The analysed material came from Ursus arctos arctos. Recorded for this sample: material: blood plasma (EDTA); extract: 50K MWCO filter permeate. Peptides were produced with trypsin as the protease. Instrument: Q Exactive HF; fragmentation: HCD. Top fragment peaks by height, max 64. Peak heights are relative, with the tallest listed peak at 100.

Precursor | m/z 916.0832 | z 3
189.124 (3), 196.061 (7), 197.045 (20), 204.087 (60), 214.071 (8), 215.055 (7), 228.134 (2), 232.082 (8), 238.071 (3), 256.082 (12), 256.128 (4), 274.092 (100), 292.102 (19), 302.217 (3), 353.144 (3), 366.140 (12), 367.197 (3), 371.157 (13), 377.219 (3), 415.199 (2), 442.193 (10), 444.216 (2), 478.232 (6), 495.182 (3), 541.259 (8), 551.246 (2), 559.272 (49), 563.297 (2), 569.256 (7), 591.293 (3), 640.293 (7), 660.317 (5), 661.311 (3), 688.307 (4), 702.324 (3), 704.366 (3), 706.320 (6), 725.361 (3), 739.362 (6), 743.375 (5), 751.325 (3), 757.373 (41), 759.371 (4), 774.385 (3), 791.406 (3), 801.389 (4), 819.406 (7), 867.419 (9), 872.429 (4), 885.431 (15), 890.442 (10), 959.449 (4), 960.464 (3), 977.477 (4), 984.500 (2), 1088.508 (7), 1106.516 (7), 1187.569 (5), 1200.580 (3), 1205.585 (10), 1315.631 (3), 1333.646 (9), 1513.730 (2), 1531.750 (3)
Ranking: none found
Precursor neutral mass: 2745.228 Da